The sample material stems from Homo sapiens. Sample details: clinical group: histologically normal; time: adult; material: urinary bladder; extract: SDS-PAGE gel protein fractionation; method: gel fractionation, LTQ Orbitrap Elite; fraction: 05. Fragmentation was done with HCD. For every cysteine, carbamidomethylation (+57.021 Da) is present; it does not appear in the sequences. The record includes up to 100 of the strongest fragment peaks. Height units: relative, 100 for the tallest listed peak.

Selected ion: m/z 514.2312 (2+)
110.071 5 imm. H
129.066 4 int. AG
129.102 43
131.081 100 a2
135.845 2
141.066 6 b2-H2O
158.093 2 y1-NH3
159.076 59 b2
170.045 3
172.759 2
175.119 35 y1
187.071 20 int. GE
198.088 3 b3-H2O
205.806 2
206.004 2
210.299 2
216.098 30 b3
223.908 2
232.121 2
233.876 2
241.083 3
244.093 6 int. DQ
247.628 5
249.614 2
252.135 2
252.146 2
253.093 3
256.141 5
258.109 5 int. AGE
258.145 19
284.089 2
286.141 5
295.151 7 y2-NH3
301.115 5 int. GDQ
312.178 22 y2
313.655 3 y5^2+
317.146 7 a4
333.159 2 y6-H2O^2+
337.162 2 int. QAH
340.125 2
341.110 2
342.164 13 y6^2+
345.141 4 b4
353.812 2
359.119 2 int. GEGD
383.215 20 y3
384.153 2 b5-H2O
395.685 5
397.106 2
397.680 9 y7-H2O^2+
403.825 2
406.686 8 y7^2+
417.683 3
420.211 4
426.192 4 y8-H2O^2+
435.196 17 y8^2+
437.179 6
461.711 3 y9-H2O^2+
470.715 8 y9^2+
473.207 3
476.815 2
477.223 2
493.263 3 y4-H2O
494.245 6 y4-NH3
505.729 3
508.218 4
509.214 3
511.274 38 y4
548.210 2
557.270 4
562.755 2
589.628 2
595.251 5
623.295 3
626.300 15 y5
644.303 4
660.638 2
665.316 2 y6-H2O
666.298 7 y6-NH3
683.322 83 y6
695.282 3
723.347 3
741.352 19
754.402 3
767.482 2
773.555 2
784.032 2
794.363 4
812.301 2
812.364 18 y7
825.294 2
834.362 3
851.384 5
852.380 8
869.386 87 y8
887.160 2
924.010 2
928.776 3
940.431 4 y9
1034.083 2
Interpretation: SAGEGDQAHR
Confidence in the match: 0.99
Calculated mass: 1026.4479 Da
Precursor error: -0.0 ppm
Intensity explained: 74%
Measured neutral mass: 1026.448 Da